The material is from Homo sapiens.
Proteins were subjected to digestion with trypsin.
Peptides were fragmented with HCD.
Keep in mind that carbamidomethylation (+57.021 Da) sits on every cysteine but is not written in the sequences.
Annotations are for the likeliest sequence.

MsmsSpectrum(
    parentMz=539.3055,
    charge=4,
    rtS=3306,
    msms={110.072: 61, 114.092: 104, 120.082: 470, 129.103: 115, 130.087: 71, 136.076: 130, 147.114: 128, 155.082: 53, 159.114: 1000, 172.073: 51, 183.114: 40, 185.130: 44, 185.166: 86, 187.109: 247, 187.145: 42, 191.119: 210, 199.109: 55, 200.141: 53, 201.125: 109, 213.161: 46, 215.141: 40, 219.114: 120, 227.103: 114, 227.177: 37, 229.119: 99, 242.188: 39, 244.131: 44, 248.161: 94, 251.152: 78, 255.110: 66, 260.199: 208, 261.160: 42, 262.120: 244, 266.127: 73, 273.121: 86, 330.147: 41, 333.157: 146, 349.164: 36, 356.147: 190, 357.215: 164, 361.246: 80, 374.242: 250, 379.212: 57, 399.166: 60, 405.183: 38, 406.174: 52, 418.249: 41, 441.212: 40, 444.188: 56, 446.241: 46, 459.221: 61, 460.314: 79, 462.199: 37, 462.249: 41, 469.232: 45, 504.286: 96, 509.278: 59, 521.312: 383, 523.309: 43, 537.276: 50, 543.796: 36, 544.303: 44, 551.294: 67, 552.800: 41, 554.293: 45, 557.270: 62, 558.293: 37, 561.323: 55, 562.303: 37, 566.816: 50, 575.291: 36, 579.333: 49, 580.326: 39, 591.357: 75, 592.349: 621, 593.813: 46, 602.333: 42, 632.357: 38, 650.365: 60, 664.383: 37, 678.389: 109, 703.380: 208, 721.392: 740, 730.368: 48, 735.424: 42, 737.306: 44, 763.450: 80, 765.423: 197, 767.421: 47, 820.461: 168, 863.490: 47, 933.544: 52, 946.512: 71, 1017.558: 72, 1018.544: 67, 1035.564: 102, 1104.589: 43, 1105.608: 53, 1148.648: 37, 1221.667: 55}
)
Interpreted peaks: 147.11 -> y1 +K; 260.20 -> y2 +L; 374.24 -> y3 +N; 521.31 -> y4 +F; 261.16 -> y4++; 592.35 -> y5 +A; 721.39 -> y6 +E; 820.46 -> y7 +V; 933.54 -> y8 +L; 187.11 -> b2 +SV; 244.13 -> b3 +G; 459.22 -> b5 +NT; 1221.67 -> b12; 129.10 -> y1-H2O; 130.09 -> y1-NH3; 242.19 -> y2-H2O; 357.22 -> y3-NH3; 504.29 -> y4-NH3; 703.38 -> y6-H2O; 441.21 -> b5-H2O; 554.29 -> b6-H2O; 566.82 -> b11-H2O++; 602.33 -> b12-H2O++; 159.11 -> a2; 172.07 -> int. GN; 185.13 -> int. AL; 185.17 -> int. LV-CO; 187.15 -> int. TL-CO; 191.12 -> int. AF-CO; 201.13 -> int. VE-CO; 213.16 -> int. LV; 215.14 -> int. TL; 219.11 -> int. AF; 229.12 -> int. VE; 251.15 -> int. LH; 255.11 -> int. GNT-H2O; 262.12 -> int. FN; 266.13 -> int. HQ; 273.12 -> int. GNT; 333.16 -> int. AFN; 379.21 -> int. LHQ; 446.24 -> int. AFNL; 462.20 -> int. EAFN; 110.07 -> imm(H); 120.08 -> imm(F)
Likeliest peptide: SVGNTLVLHQTALVEAFNLK
Certainty: 99%
Other contenders: none
Modified residues: none
Theoretical neutral mass: 2153.1845 Da
Mass error: +3.9 ppm
Matched intensity: 68%
Bond coverage: 11 of 19